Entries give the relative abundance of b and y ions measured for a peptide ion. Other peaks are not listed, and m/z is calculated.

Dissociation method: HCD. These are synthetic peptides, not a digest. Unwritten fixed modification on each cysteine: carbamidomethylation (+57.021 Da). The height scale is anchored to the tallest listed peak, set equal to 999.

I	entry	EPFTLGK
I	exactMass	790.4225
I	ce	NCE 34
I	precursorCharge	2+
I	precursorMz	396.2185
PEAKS
[147.113, 774] <y1+>,
[204.134, 999] <y2+>,
[227.103, 180] <b2+>,
[317.218, 454] <y3+>,
[331.697, 85] <y6++>,
[418.266, 382] <y4+>,
[565.334, 328] <y5+>,
[645.324, 144] <b6+>
//

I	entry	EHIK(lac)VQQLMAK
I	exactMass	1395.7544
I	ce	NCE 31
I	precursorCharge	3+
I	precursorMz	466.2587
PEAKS
[147.113, 429] <y1+>,
[218.150, 572] <y2+>,
[231.641, 13] <y4++>,
[267.109, 436] <b2+>,
[290.658, 281] <b4++>,
[295.670, 6] <y5++>,
[340.192, 92] <b5++>,
[349.190, 454] <y3+>,
[359.699, 51] <y6++>,
[380.193, 461] <b3+>,
[404.222, 88] <b6++>,
[409.234, 11] <y7++>,
[462.274, 424] <y4+>,
[468.251, 52] <b7++>,
[509.292, 15] <y8++>,
[524.793, 24] <b8++>,
[580.309, 999] <b4+>,
[590.333, 397] <y5+>,
[634.363, 19] <y10++>,
[679.377, 358] <b5+>,
[718.392, 182] <y6+>,
[807.436, 105] <b6+>,
[817.460, 71] <y7+>,
[935.495, 73] <b7+>,
[1017.576, 2] <y8+>,
[1048.579, 9] <b8+>
//

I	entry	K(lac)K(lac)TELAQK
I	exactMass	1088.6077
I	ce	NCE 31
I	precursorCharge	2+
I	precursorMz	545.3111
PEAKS
[147.113, 599] <y1+>,
[275.171, 210] <y2+>,
[345.195, 44] <y6++>,
[346.208, 318] <y3+>,
[401.239, 614] <b2+>,
[408.229, 49] <b6++>,
[445.253, 60] <y7++>,
[459.293, 171] <y4+>,
[472.258, 67] <b7++>,
[502.287, 353] <b3+>,
[588.335, 101] <y5+>,
[631.330, 177] <b4+>,
[689.383, 999] <y6+>,
[744.414, 280] <b5+>,
[815.451, 166] <b6+>,
[889.499, 399] <y7+>,
[943.509, 20] <b7+>
//

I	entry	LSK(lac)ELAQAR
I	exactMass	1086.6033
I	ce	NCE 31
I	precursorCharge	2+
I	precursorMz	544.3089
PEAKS
[175.119, 192] <y1+>,
[201.123, 172] <b2+>,
[246.156, 155] <y2+>,
[322.187, 5] <b5++>,
[344.193, 3] <y6++>,
[374.215, 189] <y3+>,
[401.239, 71] <b3+>,
[444.251, 283] <y7++>,
[445.252, 562] <y4+>,
[487.767, 116] <y8++>,
[530.282, 127] <b4+>,
[558.336, 699] <y5+>,
[643.366, 15] <b5+>,
[687.378, 999] <y6+>,
[714.403, 11] <b6+>,
[842.462, 4] <b7+>,
[887.495, 388] <y7+>,
[913.499, 4] <b8+>,
[974.527, 348] <y8+>
//

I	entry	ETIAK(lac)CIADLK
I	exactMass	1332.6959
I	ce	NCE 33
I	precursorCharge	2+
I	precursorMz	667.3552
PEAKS
[147.113, 487] <y1+>,
[231.098, 653] <b2+>,
[260.197, 999] <y2+>,
[344.182, 185] <b3+>,
[375.224, 531] <y3+>,
[415.219, 67] <b4+>,
[446.261, 796] <y4+>,
[559.345, 503] <y5+>,
[615.335, 27] <b5+>,
[959.487, 21] <b8+>
//

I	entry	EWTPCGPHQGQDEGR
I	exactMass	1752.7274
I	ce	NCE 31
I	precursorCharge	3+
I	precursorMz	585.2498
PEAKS
[175.119, 131] <y1+>,
[181.095, 31] <y3++>,
[232.140, 118] <y2+>,
[316.129, 73] <b2+>,
[361.183, 207] <y3+>,
[417.177, 36] <b3+>,
[463.707, 98] <y8++>,
[476.210, 52] <y4+>,
[512.234, 150] <y9++>,
[540.745, 142] <y10++>,
[604.269, 24] <y5+>,
[620.760, 204] <y11++>,
[661.290, 239] <y6+>,
[669.286, 999] <y12++>,
[719.810, 327] <y13++>,
[789.349, 100] <y7+>,
[926.407, 39] <y8+>,
[1023.460, 33] <y9+>,
[1080.482, 86] <y10+>,
[1240.512, 21] <y11+>,
[1337.565, 3] <y12+>
//

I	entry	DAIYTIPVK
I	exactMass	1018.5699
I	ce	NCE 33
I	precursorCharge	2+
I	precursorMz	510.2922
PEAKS
[147.113, 226] <y1+>,
[187.071, 261] <b2+>,
[246.181, 45] <y2+>,
[300.155, 105] <b3+>,
[343.234, 999] <y3+>,
[456.318, 120] <y4+>,
[557.366, 185] <y5+>,
[720.429, 562] <y6+>,
[833.513, 88] <y7+>
//

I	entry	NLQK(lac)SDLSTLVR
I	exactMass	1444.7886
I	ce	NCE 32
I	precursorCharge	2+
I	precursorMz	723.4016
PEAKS
[175.119, 999] <y1+>,
[228.134, 458] <b2+>,
[356.193, 171] <b3+>,
[387.271, 87] <y3+>,
[402.235, 417] <y7++>,
[436.230, 81] <b7++>,
[488.319, 221] <y4+>,
[556.309, 283] <b4+>,
[575.351, 124] <y5+>,
[636.346, 13] <b11++>,
[688.435, 446] <y6+>,
[803.462, 320] <y7+>,
[890.494, 855] <y8+>,
[1090.610, 298] <y9+>,
[1218.669, 262] <y10+>
//

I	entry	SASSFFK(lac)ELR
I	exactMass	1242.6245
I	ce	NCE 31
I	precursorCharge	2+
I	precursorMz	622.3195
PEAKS
[159.076, 839] <b2+>,
[175.119, 620] <y1+>,
[288.203, 304] <y2+>,
[333.140, 28] <b4+>,
[382.719, 11] <y5++>,
[417.246, 205] <y3+>,
[456.253, 109] <y6++>,
[499.769, 12] <y7++>,
[543.285, 23] <y8++>,
[617.362, 503] <y4+>,
[627.277, 15] <b6+>,
[764.430, 885] <y5+>,
[911.499, 556] <y6+>,
[998.531, 999] <y7+>,
[1085.563, 608] <y8+>,
[1156.600, 12] <y9+>
//

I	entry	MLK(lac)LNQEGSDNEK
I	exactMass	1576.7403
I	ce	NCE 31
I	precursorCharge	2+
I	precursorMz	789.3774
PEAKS
[147.113, 236] <y1+>,
[245.132, 263] <b2+>,
[276.155, 126] <y2+>,
[325.143, 3] <y6++>,
[390.198, 111] <y3+>,
[445.248, 999] <b3+>,
[493.752, 4] <b8++>,
[505.225, 76] <y4+>,
[537.268, 3] <b9++>,
[558.332, 53] <b4+>,
[592.257, 91] <y5+>,
[649.279, 288] <y6+>,
[667.315, 86] <y11++>,
[672.375, 39] <b5+>,
[723.857, 7] <y12++>,
[778.321, 238] <y7+>,
[800.433, 9] <b6+>,
[906.380, 124] <y8+>,
[1020.423, 610] <y9+>,
[1133.507, 423] <y10+>,
[1188.557, 7] <b10+>,
[1333.623, 208] <y11+>
//

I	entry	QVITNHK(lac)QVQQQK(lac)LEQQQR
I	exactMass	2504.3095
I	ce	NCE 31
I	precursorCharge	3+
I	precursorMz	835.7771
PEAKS
[175.119, 323] <y1+>,
[228.134, 407] <b2+>,
[280.151, 12] <y4++>,
[303.178, 174] <y2+>,
[341.218, 22] <b3+>,
[344.672, 11] <y5++>,
[431.236, 218] <y3+>,
[442.266, 34] <b4+>,
[447.246, 79] <b7++>,
[501.272, 50] <y7++>,
[511.275, 56] <b8++>,
[559.295, 398] <y4+>,
[560.809, 106] <b9++>,
[565.302, 29] <y8++>,
[624.838, 35] <b10++>,
[629.331, 14] <y9++>,
[688.337, 800] <y5+>,
[688.868, 54] <b11++>,
[693.360, 67] <y10++>,
[693.368, 67] <b6+>,
[752.897, 45] <b12++>,
[801.421, 999] <y6+>,
[852.955, 17] <b13++>,
[893.484, 156] <b7+>,
[975.511, 18] <y14++>,
[1001.537, 450] <y7+>,
[1021.543, 140] <b8+>,
[1032.533, 25] <y15++>,
[1038.048, 16] <b16++>,
[1083.057, 167] <y16++>,
[1120.611, 176] <b9+>,
[1129.596, 336] <y8+>,
[1139.599, 155] <y17++>,
[1166.106, 9] <b18++>,
[1189.133, 52] <y18++>,
[1248.670, 63] <b10+>,
[1257.655, 184] <y9+>,
[1376.728, 111] <b11+>,
[1385.713, 127] <y10+>,
[1484.782, 28] <y11+>,
[1504.787, 118] <b12+>
//

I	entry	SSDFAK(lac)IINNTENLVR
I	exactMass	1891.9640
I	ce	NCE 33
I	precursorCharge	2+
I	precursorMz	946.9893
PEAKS
[175.071, 15] <b2+>,
[175.119, 197] <y1+>,
[274.187, 58] <y2+>,
[290.098, 169] <b3+>,
[387.271, 29] <y3+>,
[437.167, 68] <b4+>,
[501.314, 108] <y4+>,
[508.204, 126] <b5+>,
[630.357, 49] <y5+>,
[708.320, 151] <b6+>,
[731.405, 99] <y6+>,
[821.404, 59] <b7+>,
[845.448, 148] <y7+>,
[934.488, 13] <b8+>,
[959.490, 609] <y8+>,
[1072.575, 999] <y9+>,
[1185.659, 741] <y10+>,
[1385.775, 320] <y11+>,
[1456.812, 169] <y12+>,
[1603.880, 10] <y13+>
//

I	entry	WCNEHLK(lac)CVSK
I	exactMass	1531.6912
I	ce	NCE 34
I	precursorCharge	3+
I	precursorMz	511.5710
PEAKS
[147.113, 565] <y1+>,
[234.145, 999] <y2+>,
[333.213, 168] <y3+>
//